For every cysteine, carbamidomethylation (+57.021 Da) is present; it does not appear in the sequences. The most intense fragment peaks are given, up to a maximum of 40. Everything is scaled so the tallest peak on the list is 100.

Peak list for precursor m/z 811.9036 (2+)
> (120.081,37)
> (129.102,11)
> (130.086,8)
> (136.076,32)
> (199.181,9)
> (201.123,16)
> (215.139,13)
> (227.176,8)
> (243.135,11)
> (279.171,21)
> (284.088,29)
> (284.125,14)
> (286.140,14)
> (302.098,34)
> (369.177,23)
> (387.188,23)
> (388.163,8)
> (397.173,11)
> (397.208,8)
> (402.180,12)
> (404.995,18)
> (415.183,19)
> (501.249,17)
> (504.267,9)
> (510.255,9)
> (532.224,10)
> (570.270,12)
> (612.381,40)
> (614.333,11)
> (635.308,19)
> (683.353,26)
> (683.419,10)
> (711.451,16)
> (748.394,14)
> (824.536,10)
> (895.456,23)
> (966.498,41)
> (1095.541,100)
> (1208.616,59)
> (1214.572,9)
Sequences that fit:
#1 EGDIIEAFIMEEVK (confident, 99%)
PTMs: none; Calculated monoisotopic mass: 1621.7909 Da; Intensity explained: 61%; Bond coverage: 8 of 13
Fragment matches: 120.081 -> imm. F; 129.102 -> y1-H2O; 130.086 -> y1-NH3; 199.181 -> internal II-CO; 215.139 -> internal IE-CO; 227.176 -> internal II; 243.135 -> internal IE; 284.088 -> b3-H2O; 286.140 -> internal GDI; 302.098 -> b3; 387.188 -> a4; 397.173 -> b4-H2O; 415.183 -> b4; 504.267 -> y4; 510.255 -> b5-H2O; 635.308 -> y5; 748.394 -> y6; 895.456 -> y7; 966.498 -> y8; 1095.541 -> y9; 1208.616 -> y10

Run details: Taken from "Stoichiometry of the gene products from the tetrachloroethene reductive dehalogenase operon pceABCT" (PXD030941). The digesting enzyme was trypsin. Tandem mass spectra were obtained on Orbitrap Exploris 480.